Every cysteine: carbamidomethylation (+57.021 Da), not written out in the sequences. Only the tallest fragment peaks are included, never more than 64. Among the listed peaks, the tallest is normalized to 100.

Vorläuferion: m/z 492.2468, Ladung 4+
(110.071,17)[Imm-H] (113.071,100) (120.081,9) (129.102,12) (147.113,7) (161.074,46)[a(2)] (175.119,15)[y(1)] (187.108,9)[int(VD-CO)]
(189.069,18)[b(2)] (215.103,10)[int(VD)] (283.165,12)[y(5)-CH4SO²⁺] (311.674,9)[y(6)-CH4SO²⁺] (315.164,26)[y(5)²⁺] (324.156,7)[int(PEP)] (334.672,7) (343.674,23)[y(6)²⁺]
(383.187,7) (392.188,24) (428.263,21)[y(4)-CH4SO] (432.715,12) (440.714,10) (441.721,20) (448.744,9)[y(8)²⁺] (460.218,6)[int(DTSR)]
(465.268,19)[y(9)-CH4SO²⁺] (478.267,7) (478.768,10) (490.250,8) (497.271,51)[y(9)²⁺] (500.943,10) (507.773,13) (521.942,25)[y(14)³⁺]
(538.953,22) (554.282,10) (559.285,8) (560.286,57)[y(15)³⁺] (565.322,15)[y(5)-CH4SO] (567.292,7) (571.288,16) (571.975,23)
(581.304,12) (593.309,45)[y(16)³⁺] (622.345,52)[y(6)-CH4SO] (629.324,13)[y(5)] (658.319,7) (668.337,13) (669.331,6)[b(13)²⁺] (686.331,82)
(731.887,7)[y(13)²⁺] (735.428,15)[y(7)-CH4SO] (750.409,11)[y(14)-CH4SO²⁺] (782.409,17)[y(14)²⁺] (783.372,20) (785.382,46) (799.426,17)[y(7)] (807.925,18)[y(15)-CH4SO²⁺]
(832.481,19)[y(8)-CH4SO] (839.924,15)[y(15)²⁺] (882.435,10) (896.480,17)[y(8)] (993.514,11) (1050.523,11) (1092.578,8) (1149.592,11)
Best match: GMVDTSRPEPPIGHAM[Oxidation]VR
Reliability: 0.99
Mods: oxidation on M16; Precursor error: +1.0 ppm; Bond coverage: 10 of 17; Species: Mycobacterium tuberculosis

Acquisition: Sampled organism(s): Mycobacterium tuberculosis H37Rv. Proteolysis: trypsin. Which instrument? Orbitrap Eclipse.